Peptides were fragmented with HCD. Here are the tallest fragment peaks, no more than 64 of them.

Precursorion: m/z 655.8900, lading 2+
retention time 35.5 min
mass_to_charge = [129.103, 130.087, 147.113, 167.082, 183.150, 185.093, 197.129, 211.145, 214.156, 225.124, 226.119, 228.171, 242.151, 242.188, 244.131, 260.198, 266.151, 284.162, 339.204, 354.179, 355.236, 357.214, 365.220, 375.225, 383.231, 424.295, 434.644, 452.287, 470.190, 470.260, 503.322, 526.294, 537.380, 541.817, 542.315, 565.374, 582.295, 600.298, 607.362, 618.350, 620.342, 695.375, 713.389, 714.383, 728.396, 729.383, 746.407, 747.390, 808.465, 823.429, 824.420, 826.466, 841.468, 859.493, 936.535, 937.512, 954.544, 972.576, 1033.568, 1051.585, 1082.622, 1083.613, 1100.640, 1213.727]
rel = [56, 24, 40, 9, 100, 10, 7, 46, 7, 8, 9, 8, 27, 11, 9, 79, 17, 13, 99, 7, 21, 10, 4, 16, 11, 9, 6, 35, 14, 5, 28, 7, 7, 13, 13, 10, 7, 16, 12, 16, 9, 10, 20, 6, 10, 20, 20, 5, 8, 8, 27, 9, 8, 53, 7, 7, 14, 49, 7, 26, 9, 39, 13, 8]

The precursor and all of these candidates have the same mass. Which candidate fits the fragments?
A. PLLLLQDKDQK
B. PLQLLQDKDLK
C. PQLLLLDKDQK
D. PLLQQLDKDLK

Final answer: B, PLQLLQDKDLK. Matches among the b and y ions: 5 for A, 18 for B, 10 for C and 15 for D.

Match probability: 0.99
Ion assignments:
147.113	y1
260.198	y2
375.225	y3
503.322	y4
618.350	y5
746.407	y6
859.493	y7
972.576	y8
1100.640	y9
1213.727	y10
607.362	y10^2+
211.145	b2
339.204	b3
452.287	b4
565.374	b5
808.465	b7
1051.585	b9
526.294	b9^2+
129.103	y1-18
130.087	y1-17
242.188	y2-18
357.214	y3-18
728.396	y6-18
729.383	y6-17
1082.622	y9-18
1083.613	y9-17
541.817	y9-18^2+
1033.568	b9-18
183.150	a2
424.295	a4
537.380	a5
214.156	internal-LQ-28
242.151	internal-LQ
244.131	internal-DK
355.236	internal-LQL
470.260	internal-LLQD
542.315	y9-18^2+ isotope